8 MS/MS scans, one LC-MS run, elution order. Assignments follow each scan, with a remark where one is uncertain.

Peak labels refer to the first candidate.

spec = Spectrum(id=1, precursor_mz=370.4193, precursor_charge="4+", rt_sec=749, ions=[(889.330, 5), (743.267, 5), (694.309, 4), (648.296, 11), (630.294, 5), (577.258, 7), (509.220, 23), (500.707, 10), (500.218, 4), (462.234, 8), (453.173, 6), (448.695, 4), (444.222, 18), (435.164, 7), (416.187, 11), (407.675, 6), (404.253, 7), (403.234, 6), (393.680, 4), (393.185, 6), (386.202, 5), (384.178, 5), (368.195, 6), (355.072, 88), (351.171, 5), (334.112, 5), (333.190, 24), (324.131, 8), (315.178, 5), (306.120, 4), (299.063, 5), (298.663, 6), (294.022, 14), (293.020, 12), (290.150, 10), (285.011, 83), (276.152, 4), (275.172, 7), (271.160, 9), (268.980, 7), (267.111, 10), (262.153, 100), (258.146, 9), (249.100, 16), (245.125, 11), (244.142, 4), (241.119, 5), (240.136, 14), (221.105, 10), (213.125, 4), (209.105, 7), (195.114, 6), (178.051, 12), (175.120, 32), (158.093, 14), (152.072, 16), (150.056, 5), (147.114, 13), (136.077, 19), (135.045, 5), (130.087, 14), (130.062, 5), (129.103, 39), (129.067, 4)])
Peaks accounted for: nothing assigned
Best hit: none found

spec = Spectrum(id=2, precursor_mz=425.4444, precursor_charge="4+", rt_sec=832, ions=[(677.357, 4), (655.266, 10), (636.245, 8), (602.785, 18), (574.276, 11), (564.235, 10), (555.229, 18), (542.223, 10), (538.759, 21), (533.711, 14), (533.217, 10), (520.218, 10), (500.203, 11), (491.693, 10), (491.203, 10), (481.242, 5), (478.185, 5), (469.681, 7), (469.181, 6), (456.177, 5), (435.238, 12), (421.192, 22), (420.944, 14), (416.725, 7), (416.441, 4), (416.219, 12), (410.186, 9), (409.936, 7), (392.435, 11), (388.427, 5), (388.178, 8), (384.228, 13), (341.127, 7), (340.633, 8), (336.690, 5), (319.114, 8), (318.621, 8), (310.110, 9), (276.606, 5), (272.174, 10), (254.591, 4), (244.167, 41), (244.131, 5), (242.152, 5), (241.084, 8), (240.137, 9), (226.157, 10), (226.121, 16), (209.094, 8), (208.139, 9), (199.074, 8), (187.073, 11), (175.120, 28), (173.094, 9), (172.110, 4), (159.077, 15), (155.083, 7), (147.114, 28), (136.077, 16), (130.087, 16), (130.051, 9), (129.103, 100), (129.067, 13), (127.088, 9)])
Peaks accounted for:
ion	m/z
y1 +K	147.11
y2 +P	244.17
y9(2+)	500.20
y11(2+) +GA	564.24
b2 +DK	244.13
y1-H2O	129.10
y1-NH3	130.09
y2-H2O	226.16
y4-H2O	384.23
y9-H2O(2+)	491.20
y9-NH3(2+)	491.69
y11-H2O(2+)	555.23
y13-H2O(2+)	655.27
b2-H2O	226.12
precursor-H2O(4+)	420.94
precursor-NH3(4+)	421.19
Best hit: DKKAEGAATEEEGTPK with a calcium ion in place of two protons (+37.947 Da); the site is not settled
Estimated confidence: weak

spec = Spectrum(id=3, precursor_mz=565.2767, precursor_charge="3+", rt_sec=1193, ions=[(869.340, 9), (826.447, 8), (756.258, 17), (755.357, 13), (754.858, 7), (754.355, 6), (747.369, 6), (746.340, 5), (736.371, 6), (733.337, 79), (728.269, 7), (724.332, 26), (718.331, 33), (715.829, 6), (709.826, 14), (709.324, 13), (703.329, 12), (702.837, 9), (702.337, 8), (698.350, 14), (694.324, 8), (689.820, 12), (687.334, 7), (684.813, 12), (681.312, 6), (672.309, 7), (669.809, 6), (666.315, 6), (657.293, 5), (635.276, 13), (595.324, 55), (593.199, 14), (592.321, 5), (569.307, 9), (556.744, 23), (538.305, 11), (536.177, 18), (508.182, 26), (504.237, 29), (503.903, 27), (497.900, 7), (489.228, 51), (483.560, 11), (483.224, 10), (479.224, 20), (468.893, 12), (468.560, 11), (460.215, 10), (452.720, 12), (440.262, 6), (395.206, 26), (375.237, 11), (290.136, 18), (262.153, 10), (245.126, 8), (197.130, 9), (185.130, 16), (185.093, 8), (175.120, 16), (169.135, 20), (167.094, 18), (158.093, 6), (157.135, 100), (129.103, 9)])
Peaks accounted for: nothing assigned
Best hit: not identified

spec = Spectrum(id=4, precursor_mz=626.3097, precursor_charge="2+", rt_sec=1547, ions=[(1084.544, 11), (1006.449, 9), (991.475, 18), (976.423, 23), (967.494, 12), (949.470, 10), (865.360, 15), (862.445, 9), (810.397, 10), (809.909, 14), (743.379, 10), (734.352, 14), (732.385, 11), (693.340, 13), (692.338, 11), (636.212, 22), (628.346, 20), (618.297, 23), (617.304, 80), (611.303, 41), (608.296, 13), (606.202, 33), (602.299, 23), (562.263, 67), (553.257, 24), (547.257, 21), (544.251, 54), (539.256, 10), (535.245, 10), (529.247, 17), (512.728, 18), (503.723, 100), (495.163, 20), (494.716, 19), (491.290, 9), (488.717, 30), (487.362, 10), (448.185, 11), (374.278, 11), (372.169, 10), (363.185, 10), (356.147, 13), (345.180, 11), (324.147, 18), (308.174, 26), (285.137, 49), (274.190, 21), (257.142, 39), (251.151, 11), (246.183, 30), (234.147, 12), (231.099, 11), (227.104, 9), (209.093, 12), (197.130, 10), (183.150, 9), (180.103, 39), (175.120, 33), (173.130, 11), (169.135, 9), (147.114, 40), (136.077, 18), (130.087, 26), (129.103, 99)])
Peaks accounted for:
ion	m/z
y1 +K	147.11
y2 +V	246.18
y3 +K	374.28
y4 +L	487.36
b2 +HF	285.14
b3 +S	372.17
b5 +PE(+37.95)	636.21
b8(2+) +ELK	503.72
b9(2+) +V	553.26
y1-H2O	129.10
y1-NH3	130.09
y7-H2O	862.45
y8-H2O	949.47
b8-H2O(2+)	494.72
b9-H2O(2+)	544.25
a2	257.14
precursor-H2O(2+)	617.30
Best hit: HFSPEELKVK, carrying a calcium ion in place of two protons (+37.947 Da) at an undetermined site
Estimated confidence: strong

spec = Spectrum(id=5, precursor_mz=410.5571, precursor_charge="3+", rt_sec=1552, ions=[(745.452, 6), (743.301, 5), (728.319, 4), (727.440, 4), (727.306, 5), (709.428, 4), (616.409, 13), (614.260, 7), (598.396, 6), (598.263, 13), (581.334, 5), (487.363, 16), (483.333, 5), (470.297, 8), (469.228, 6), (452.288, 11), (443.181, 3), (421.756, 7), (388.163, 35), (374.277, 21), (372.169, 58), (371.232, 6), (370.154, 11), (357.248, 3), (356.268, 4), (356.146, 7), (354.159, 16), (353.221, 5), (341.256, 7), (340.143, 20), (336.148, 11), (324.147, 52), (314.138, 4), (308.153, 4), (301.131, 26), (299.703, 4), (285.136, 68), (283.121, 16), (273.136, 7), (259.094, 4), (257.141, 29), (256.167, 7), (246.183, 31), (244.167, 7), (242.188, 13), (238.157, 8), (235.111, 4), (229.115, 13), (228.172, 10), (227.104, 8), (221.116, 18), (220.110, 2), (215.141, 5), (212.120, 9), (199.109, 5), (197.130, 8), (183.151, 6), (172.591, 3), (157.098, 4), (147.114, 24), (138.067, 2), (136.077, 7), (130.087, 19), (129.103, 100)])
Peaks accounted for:
ion	m/z
y1 +K	147.11
y2 +V	246.18
y3 +K	374.28
y4 +L	487.36
y5 +E	616.41
y6 +E	745.45
y7(2+) +P	421.76
b2 +H(+15.99)F	301.13
b3 +S	388.16
b5 +PE	614.26
b6 +E	743.30
y1-H2O	129.10
y1-NH3	130.09
y2-H2O	228.17
y3-H2O	356.27
y3-NH3	357.25
y5-H2O	598.40
y5-H2O(2+)	299.70
y6-H2O	727.44
b2-H2O	283.12
b3-H2O	370.15
a2	273.14
SPE internal	314.14
LKV internal	341.26
ELK-H2O internal	353.22
PEE internal	356.15
ELK internal	371.23
SPEE internal	443.18
ELKV internal	470.30
Best hit: H(+15.99)FSPEELKVK
Estimated confidence: weak
Not ruled out: HFSP(+15.99)EELKVK (very weak)
Localization is not certain.

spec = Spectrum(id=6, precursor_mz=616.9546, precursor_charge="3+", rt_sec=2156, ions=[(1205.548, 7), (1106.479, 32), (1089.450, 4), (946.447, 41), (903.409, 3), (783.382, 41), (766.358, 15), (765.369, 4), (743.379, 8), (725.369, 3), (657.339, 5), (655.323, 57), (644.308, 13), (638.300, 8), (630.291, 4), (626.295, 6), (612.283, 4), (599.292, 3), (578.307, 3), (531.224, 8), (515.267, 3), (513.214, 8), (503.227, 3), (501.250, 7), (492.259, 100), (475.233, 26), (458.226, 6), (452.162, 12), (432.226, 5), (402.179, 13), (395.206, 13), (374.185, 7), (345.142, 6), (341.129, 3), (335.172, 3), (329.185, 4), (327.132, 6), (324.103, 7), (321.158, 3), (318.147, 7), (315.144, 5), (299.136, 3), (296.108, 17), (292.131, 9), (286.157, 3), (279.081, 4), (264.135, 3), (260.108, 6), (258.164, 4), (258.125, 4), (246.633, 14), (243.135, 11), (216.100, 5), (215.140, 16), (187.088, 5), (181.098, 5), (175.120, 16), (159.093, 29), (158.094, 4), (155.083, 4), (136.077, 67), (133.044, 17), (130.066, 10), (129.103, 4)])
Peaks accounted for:
ion	m/z
y1 +R	175.12
y3 +GY	395.21
y4 +P	492.26
y4(2+)	246.63
y5 +Y	655.32
y6 +Q	783.38
y7 +Y	946.45
y8 +C(+57.02)	1106.48
y9 +V	1205.55
b2 +IQ(+0.98)	243.14
b5 +SGA	458.23
b6 +W	644.31
b7 +V	743.38
b8 +C(+57.02)	903.41
y1-NH3	158.09
y2-NH3	321.16
y4-NH3	475.23
y5-NH3	638.30
y6-NH3	766.36
y8-NH3	1089.45
b6-H2O	626.30
b7-H2O	725.37
a2	215.14
PG internal	155.08
SGA internal	216.10
AW internal	258.13
WV-CO internal	258.16
VC(+57.02) internal	260.11
YQ-CO internal	264.14
WV internal	286.16
YQ internal	292.13
C(+57.02)Y-CO internal	296.11
YPG internal	318.15
C(+57.02)Y internal	324.10
Q(+0.98)SGA internal	345.14
SGAW internal	402.18
C(+57.02)YQ internal	452.16
imm. C(cam)	133.04
imm. Y	136.08
imm. W	159.09
Best hit: IQ(+0.98)SGAWVC(+57.02)YQYPGYR
Estimated confidence: very strong

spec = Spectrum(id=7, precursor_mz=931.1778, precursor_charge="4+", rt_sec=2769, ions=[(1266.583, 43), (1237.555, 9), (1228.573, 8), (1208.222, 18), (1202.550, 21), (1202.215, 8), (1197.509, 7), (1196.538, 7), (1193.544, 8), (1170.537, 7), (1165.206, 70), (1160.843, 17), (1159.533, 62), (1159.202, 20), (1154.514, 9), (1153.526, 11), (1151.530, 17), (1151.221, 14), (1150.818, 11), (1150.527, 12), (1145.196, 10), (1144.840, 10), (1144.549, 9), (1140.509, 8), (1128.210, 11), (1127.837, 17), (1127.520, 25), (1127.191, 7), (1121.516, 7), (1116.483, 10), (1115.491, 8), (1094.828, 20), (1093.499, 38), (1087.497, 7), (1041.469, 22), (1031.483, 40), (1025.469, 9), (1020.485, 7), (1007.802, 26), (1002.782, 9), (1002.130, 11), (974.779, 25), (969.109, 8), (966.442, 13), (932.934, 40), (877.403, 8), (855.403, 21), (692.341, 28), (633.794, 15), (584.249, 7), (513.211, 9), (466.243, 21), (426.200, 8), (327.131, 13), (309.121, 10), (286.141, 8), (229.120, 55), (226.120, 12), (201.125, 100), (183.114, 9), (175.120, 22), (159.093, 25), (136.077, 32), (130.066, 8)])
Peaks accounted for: nothing assigned
Best hit: no peptide assigned

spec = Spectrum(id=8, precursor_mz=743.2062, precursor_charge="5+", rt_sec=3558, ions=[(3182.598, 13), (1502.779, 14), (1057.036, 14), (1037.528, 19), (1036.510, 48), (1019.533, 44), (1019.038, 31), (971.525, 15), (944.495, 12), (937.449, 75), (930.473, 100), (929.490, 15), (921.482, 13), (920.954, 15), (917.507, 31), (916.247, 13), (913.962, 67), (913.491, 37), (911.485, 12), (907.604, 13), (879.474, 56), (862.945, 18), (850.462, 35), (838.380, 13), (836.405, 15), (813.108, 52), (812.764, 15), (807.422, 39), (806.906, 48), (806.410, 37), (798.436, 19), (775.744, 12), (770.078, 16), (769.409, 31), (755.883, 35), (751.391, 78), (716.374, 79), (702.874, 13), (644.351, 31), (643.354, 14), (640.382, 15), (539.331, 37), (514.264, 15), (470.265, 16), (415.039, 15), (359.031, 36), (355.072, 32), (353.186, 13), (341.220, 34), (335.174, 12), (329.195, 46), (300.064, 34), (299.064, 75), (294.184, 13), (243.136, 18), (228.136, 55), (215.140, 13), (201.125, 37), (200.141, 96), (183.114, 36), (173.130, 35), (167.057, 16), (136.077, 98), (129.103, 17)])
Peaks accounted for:
ion	m/z
y7	836.41
y8 +T	937.45
y9 +V	1036.51
y13(2+)	702.87
y14(2+) +P	751.39
y17(2+) +HTT	920.95
y22(3+)	812.76
y23(3+) +I	850.46
y24(3+) +S	879.47
y26(3+) +YI	971.53
b2 +NL	228.14
b3 +L	341.22
b4 +E	470.27
b7 +VQT	798.44
y1-H2O	129.10
a2	200.14
PPAS internal	353.19
imm. Y	136.08
Best hit: NLLEVQTYISILQQIIHTTPPASIVTSGMREEK at M+2
Estimated confidence: moderate

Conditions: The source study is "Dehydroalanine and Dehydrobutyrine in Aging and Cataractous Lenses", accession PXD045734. The sample was prepared from Homo sapiens. Sample details: material: lens fiber cells; extract: urea-insoluble fraction. Protein cleavage by trypsin. Instrument and fragmentation method: Q Exactive, HCD.